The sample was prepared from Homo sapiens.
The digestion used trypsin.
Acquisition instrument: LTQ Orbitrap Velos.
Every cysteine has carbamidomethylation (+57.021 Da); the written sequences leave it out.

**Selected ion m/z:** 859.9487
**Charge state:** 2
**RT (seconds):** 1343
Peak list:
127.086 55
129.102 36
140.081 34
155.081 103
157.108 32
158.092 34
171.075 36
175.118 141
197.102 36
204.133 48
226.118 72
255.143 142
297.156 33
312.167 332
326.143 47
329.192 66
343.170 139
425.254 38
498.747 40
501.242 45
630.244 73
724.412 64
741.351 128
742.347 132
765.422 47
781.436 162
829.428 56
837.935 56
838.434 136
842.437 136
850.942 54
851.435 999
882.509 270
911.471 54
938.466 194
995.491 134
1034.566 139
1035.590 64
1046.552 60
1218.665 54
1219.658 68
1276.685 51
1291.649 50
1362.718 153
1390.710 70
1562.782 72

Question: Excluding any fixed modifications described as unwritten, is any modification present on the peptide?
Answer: No reportable modification.

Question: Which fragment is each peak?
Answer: {"175.12": "y1", "329.19": "y3", "724.41": "y8", "781.44": "y9", "1034.57": "y12", "1218.67": "y14", "1562.78": "y18", "343.17": "b3", "501.24": "b5", "742.35": "b8", "938.47": "b10", "995.49": "b11", "1291.65": "b15", "1390.71": "b16", "157.11": "y1-H2O", "158.09": "y1-NH3", "255.14": "y2-NH3", "312.17": "y3-NH3", "197.10": "b2-NH3", "326.14": "b3-NH3", "1362.72": "a16", "850.94": "precursor-H2O++", "851.44": "precursor-NH3++", "127.09": "internal-GP-CO", "155.08": "internal-GP", "226.12": "internal-GPA", "297.16": "internal-PAGA", "1219.66": "y14 iso1"}

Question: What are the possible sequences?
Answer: RGETGPSGPVGPAGAVGPR
Match probability: 0.99

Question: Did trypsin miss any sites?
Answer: 1 altogether: after R1.

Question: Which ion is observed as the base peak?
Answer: The ion precursor-NH3++ gives the peak at m/z 851.435; it corresponds to the whole peptide after loss of ammonia.

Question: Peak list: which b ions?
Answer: b3, b5, b8, b10, b11, b15 and b16.